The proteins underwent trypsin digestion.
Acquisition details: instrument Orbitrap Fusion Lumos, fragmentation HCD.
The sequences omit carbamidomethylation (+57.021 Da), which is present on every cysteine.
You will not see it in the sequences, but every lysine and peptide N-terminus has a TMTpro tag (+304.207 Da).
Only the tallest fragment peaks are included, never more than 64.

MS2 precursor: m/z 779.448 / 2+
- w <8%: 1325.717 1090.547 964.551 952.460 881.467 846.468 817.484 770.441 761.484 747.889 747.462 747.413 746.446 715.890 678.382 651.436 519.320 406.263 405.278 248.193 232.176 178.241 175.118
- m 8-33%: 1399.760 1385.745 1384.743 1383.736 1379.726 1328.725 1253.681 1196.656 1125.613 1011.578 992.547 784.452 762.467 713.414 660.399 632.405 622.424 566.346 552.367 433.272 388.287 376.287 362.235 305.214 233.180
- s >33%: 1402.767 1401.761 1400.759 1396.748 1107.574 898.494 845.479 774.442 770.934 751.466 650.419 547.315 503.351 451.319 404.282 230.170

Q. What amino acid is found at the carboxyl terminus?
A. Lysine (K).

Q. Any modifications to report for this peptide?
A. No reportable modification.

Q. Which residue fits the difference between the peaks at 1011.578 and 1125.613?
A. A difference of 114.035 is observed; it matches asparagine (N), residue mass 114.043.

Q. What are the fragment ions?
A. 305.21 = tag ion, 362.24 = b(1), 405.28 = a(2), 433.27 = b(2), 451.32 = y(1), 519.32 = a(3), 547.32 = b(3), 566.35 = y(2), 632.41 = a(4), 660.40 = b(4), 713.41 = y(3), 746.45 = a(5), 770.44 = parent-H2O(2+), 770.93 = parent-NH3(2+), 774.44 = b(5), 784.45 = y(4), 817.48 = a(6), 845.48 = b(6), 881.47 = y(5)-NH3, 898.49 = y(5), 964.55 = a(7), 992.55 = b(7), 1011.58 = y(6), 1090.55 = b(8)-NH3, 1107.57 = b(8), 1125.61 = y(7), 1196.66 = y(8)

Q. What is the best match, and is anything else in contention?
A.
#1 GANINAFDK	99%

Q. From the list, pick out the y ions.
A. y1, y2, y3, y4, y5, y6, y7 and y8.

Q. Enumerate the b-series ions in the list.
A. b1, b2, b3, b4, b5, b6, b7 and b8.